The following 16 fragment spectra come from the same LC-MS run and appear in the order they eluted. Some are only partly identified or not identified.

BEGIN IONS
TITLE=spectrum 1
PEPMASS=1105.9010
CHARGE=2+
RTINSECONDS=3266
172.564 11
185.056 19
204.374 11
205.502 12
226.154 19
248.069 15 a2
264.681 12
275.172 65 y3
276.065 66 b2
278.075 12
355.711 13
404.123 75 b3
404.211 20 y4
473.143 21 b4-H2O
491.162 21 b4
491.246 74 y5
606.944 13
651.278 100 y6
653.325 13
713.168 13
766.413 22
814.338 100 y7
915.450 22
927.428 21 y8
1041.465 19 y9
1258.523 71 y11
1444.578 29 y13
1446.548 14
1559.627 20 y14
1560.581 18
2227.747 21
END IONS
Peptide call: C(cam)DQSC(cam)DGEGC(cam)NLYC(cam)SEGAK at M+1
P(correct): 0.99
Calculated monoisotopic mass: 2208.7817 Da
Protein match: Uncharacterized protein (NEMVEDRAFT_v1g95031, A7RVN0)
Species: Nematostella vectensis

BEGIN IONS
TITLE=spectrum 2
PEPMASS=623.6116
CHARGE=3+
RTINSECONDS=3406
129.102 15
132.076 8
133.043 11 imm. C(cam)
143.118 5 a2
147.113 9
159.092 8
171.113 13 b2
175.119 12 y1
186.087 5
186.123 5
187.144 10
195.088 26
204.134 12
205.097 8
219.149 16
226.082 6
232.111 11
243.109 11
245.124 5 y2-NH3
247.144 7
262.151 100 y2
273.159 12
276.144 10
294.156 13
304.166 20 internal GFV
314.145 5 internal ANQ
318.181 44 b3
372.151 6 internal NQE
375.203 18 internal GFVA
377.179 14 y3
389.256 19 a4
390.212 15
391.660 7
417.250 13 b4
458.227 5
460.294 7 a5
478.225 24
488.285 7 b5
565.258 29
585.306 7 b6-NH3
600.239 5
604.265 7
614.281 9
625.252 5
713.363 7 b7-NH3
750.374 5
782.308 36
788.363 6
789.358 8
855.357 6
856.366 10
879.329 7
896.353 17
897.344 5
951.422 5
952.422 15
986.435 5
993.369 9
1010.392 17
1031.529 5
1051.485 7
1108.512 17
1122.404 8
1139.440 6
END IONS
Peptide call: IGFVANQENDC(cam)GSPDSR at M+3
P(correct): 0.90
Calculated monoisotopic mass: 1864.8010 Da
Protein match: Fibrinogen C-terminal domain-containing protein (NEMVEDRAFT_v1g248548, A7T1U4)
Species: Nematostella vectensis

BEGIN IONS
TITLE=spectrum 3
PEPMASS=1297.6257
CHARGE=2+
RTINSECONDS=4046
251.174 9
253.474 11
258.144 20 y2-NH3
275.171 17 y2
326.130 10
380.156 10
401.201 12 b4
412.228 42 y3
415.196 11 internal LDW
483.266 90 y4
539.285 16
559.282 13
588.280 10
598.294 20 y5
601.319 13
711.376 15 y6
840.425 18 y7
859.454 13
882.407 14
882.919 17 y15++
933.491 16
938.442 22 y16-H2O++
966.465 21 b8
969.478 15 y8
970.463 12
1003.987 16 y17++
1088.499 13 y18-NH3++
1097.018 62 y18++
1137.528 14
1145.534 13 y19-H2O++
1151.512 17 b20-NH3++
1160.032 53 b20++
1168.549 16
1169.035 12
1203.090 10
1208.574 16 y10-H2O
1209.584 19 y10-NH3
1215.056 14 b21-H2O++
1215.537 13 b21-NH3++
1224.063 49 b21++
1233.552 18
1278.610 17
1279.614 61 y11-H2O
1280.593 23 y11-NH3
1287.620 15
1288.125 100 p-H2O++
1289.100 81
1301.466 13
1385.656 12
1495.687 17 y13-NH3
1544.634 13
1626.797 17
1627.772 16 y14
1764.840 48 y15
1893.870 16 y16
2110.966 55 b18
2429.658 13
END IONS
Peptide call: ATLDWLEHN(deam)QSAEKEEIDAHQK at M+1
P(correct): 0.55
Next best: ATLDWLEHNQSAEKEEIDAHQK at M+2, 0.20; ATLDWLEHNQ(deam)SAEKEEIDAHQK at M+1, 0.10
Protein match: Heat shock protein 70 (NEMVEDRAFT_v1g195315, A7T144)
Species: Nematostella vectensis

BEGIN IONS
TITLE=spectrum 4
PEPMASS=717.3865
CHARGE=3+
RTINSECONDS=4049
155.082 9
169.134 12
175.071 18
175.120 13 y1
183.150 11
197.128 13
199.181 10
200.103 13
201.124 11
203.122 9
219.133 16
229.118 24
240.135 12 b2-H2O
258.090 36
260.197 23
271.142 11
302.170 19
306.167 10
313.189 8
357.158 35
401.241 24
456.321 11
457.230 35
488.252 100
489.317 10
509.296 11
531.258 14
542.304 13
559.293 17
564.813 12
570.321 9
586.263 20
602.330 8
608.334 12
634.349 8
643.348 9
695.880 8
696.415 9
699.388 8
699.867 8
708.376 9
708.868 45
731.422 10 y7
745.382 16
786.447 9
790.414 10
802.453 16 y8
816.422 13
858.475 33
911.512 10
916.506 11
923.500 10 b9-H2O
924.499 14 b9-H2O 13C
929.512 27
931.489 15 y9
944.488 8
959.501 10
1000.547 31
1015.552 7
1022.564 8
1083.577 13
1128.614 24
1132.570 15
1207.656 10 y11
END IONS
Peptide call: EKVEAGDVIYIEANSGAVKR at M+2
P(correct): 0.80

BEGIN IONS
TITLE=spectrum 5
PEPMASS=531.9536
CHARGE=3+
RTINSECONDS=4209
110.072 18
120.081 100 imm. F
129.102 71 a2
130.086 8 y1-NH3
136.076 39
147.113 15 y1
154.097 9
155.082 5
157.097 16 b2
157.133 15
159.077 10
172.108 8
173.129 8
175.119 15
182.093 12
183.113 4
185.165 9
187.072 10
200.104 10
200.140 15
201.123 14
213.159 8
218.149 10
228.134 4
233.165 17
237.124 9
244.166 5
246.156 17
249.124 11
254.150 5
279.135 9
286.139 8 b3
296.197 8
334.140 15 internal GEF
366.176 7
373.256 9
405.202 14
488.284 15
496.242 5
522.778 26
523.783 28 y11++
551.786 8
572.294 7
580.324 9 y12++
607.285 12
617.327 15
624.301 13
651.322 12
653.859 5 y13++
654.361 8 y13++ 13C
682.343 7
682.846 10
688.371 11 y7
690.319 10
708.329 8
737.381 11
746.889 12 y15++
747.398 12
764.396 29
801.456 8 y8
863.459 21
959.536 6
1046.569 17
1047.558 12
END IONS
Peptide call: VGEFISSALGRPSGSK at M+2
P(correct): 0.99
Calculated monoisotopic mass: 1590.8366 Da
Protein match: hydroxymethylglutaryl-CoA lyase (NEMVEDRAFT_v1g89324, A7RQ44)
Species: Nematostella vectensis

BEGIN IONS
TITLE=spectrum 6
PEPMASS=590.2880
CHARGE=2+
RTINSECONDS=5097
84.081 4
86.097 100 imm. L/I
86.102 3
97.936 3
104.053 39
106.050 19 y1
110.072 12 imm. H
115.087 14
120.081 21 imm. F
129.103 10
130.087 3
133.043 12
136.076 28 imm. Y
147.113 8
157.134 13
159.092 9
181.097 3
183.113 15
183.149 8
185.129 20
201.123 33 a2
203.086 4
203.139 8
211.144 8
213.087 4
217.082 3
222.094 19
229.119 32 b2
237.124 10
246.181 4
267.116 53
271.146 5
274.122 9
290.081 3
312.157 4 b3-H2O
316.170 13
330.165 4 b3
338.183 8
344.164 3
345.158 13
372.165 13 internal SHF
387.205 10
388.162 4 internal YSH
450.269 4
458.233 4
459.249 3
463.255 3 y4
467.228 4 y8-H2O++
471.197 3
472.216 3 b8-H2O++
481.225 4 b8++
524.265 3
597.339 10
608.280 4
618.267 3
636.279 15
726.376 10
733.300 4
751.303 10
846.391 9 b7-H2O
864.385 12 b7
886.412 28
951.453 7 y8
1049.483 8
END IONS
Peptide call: LDTYSHFPLS
P(correct): 0.98
Calculated monoisotopic mass: 1178.5608 Da
Protein match: Fibrinogen C-terminal domain-containing protein (NEMVEDRAFT_v1g248548, A7T1U4)
Species: Nematostella vectensis

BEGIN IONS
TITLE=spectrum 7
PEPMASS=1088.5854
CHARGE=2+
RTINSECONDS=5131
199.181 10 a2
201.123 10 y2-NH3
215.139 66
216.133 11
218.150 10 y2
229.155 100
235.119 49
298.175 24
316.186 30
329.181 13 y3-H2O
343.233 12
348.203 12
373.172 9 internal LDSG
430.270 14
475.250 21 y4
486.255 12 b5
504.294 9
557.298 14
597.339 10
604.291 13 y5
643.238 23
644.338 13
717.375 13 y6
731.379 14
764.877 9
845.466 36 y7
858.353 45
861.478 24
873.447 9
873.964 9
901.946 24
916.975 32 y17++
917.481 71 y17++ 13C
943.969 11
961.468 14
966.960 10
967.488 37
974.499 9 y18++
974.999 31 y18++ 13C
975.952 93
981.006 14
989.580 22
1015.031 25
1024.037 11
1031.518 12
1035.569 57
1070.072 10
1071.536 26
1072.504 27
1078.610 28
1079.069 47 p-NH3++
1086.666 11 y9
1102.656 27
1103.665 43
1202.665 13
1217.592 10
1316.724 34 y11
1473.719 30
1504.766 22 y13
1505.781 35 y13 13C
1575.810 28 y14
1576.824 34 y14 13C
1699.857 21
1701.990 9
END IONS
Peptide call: LLDSGLASTDDIKKIEQEAK at M+2
P(correct): 0.99
Calculated monoisotopic mass: 2173.1478 Da
Protein match: Pyruvate dehydrogenase E1 component subunit alpha (NEMVEDRAFT_v1g233533, A7SRY1)
Species: Nematostella vectensis

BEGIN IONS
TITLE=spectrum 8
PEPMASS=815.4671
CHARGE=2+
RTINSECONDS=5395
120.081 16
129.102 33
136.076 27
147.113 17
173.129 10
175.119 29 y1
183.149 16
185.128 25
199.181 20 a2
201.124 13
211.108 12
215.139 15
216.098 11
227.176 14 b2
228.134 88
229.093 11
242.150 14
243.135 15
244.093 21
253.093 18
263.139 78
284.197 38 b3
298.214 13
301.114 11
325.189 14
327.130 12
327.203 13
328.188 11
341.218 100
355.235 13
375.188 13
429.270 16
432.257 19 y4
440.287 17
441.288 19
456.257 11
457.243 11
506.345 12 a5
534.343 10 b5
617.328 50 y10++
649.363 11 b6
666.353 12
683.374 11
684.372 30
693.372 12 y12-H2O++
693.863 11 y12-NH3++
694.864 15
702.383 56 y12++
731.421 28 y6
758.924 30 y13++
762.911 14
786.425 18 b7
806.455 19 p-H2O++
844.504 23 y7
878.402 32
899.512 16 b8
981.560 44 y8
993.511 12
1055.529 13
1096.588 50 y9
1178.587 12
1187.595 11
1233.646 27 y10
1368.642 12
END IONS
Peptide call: ILGLHDHIIWGSLR
P(correct): 0.99
Calculated monoisotopic mass: 1628.9151 Da
Protein match: PurE domain-containing protein (NEMVEDRAFT_v1g142804, A7T273)
Species: Nematostella vectensis

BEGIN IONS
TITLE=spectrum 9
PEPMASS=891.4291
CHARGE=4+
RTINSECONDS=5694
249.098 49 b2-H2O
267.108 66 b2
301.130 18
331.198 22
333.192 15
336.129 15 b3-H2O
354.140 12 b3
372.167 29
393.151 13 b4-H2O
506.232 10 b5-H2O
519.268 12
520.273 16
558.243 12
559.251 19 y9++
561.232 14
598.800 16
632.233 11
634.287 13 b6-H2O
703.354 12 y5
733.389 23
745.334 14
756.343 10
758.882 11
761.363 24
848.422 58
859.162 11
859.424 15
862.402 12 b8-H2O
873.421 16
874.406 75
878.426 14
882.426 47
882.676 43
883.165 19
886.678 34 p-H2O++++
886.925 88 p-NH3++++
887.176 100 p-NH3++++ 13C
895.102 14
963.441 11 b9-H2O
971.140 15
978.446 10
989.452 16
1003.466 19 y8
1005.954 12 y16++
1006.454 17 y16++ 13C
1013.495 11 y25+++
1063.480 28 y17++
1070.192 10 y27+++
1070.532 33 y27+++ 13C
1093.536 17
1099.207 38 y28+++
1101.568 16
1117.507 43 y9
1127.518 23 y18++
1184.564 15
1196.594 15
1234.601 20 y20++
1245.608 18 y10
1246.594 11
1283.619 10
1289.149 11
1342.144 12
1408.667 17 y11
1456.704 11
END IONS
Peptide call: EHSGLQLDTLTLKDTNC(cam)QVYKNDGQFAYFR at M+1
P(correct): 0.45
Next best: EHSGLQLDTLTLKDTN(deam)C(cam)QVYKNDGQFAYFR, 0.10; EHSGLQLDTLTLKDTNC(cam)Q(deam)VYKNDGQFAYFR, 0.05

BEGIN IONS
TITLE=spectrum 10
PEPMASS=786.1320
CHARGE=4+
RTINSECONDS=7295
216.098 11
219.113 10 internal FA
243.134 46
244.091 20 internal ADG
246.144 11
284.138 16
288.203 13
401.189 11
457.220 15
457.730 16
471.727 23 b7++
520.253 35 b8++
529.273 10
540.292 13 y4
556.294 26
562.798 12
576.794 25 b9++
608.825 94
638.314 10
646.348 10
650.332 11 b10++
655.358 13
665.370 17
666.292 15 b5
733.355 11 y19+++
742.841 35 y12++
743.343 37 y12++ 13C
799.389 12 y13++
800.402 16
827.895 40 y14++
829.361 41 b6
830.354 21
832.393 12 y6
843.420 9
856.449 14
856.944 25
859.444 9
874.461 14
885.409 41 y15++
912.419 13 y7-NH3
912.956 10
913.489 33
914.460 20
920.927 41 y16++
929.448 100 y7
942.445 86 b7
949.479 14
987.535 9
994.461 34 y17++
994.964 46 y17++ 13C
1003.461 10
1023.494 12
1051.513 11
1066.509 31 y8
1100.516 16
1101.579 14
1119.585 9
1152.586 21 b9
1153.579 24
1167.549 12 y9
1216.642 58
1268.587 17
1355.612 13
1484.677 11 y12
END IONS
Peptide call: LDYHHYLPLFADGLSETTHPYEFFAR at M+2
P(correct): 0.99
Calculated monoisotopic mass: 3138.4876 Da
Protein match: Parkin coregulated gene protein homolog (NEMVEDRAFT_v1g182272, A7RV02)
Species: Nematostella vectensis

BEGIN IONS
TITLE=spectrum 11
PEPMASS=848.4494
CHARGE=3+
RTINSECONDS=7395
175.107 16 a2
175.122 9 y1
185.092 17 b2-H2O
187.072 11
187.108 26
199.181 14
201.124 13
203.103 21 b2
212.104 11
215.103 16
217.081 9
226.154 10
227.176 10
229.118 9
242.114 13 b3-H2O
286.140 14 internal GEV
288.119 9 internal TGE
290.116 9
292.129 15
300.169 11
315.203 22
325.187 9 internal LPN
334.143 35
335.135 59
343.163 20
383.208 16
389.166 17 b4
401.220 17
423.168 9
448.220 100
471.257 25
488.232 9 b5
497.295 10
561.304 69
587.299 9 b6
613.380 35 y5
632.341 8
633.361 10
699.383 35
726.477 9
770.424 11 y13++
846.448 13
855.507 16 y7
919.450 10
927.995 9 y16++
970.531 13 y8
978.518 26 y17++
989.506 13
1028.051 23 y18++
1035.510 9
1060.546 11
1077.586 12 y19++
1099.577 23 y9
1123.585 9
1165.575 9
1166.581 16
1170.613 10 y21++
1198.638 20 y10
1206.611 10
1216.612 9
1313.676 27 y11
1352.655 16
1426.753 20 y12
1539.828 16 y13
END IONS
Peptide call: TTGEVVTDSILLDVEDELPNKVR at M+1
P(correct): 0.99
Calculated monoisotopic mass: 2541.3174 Da
Protein match: Complement component C3 (NvC3-1, B9X080)
Species: Nematostella vectensis

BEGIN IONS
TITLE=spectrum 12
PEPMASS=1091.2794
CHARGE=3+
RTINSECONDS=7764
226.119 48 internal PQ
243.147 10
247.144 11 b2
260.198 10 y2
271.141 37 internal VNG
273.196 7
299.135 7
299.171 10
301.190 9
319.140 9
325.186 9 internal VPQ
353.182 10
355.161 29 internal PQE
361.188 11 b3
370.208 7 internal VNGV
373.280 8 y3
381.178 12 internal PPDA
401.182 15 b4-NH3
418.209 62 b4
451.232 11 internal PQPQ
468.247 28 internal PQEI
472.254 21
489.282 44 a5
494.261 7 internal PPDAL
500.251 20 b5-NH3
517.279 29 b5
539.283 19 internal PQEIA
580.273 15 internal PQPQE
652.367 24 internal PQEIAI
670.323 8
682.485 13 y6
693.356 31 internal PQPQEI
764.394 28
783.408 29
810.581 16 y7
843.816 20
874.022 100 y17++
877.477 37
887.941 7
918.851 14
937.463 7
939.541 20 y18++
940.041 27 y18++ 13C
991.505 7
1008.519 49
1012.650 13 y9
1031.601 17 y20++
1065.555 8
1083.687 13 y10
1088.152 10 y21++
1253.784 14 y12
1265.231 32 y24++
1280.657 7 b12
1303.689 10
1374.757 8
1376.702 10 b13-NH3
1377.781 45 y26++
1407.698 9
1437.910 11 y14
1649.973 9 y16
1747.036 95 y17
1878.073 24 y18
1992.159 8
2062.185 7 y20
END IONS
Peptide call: FVNGVPQPQEIAIMPPDALGIASDKPLVILK at M+1
P(correct): 0.99
Calculated monoisotopic mass: 3269.8098 Da
Protein match: Uncharacterized protein (NEMVEDRAFT_v1g243754, A7S9H4)
Species: Nematostella vectensis

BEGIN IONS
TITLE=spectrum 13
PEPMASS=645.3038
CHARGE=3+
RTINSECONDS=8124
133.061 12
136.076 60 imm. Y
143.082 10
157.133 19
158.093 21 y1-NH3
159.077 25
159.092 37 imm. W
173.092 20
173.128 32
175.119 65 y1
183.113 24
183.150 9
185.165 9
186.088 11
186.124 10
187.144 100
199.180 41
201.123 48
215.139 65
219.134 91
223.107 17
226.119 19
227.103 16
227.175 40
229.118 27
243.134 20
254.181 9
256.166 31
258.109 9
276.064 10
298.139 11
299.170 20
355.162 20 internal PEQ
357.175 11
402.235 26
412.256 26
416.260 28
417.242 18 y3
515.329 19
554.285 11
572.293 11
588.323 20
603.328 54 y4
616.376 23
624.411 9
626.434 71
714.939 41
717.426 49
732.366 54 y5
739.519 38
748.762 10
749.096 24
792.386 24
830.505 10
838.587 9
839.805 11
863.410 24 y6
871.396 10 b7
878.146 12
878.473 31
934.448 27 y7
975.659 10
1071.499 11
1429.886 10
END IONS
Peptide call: YPTPWPEQAMEWLER at M+1
P(correct): 0.99
Calculated monoisotopic mass: 1931.8876 Da
Protein match: Mab-21-like HhH/H2TH-like domain-containing protein (NEMVEDRAFT_v1g199927, A7RP02)
Species: Nematostella vectensis

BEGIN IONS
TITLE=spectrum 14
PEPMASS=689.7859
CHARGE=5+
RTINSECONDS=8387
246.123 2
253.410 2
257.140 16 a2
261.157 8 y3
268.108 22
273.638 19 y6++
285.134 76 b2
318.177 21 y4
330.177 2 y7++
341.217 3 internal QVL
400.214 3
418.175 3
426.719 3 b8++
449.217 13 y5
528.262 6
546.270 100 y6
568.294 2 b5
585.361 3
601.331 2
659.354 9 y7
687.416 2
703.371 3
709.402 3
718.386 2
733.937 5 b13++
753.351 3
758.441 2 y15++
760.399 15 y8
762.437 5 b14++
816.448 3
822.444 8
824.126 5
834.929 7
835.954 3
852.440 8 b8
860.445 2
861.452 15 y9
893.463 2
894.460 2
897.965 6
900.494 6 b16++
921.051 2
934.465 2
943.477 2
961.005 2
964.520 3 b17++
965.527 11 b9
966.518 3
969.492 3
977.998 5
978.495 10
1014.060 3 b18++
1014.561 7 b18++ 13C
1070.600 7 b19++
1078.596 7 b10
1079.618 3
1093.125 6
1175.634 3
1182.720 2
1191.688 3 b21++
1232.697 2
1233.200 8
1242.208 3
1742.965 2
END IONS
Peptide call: FHPSVNLGILKFLGFEQVLKNSLTTLPMGGGK at M+2
P(correct): 0.90
Next best: FHPSVNLGILKFLGFEQVLKN(deam)SLTTLPMGGGK at M+1, 0.05
Calculated monoisotopic mass: 3441.8847 Da

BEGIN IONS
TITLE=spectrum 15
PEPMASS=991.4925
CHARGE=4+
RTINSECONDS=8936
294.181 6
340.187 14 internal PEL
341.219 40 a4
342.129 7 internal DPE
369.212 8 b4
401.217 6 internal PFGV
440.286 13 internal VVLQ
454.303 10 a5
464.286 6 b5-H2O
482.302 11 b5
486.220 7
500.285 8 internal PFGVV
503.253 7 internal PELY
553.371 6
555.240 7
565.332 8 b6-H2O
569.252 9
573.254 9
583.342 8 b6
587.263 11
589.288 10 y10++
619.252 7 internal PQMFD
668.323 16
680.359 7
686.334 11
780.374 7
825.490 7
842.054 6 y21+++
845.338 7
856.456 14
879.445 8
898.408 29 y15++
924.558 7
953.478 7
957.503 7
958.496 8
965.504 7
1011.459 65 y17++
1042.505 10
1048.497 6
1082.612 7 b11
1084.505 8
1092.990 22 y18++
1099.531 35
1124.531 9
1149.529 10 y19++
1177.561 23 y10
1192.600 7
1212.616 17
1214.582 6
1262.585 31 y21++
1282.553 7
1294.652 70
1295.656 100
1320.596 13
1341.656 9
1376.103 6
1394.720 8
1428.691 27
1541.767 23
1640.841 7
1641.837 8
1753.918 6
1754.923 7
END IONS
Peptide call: GTPIITPFGVVLQDPELYPEPQMFDPDRFSPEAMK at M+1
P(correct): 0.90
Calculated monoisotopic mass: 3960.9318 Da
Protein match: Uncharacterized protein (NEMVEDRAFT_v1g100737, A7S1E8)
Species: Nematostella vectensis

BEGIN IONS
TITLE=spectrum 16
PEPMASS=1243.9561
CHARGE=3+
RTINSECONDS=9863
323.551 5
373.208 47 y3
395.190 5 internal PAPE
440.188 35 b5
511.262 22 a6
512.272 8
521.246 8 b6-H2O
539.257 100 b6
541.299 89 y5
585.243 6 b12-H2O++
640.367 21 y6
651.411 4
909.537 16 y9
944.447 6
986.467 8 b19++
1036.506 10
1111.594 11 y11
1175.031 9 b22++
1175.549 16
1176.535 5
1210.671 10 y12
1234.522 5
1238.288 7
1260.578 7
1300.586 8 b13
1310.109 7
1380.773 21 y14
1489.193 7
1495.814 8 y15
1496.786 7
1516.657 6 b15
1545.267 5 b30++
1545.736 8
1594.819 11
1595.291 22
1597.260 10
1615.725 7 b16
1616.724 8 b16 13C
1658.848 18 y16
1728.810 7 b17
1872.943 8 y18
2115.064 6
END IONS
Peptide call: SSGAHVPDSFDSLSEVIKDVYDGLVSDGVIVPAPEK at M+1
P(correct): 0.90
Calculated monoisotopic mass: 3727.8469 Da
Protein match: ATP-citrate synthase (NEMVEDRAFT_v1g211386, A7SFA3)
Species: Nematostella vectensis

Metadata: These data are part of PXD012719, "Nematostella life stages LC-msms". Derived from Nematostella vectensis. Digest: trypsin. Data were collected with HCD fragmentation on Q Exactive.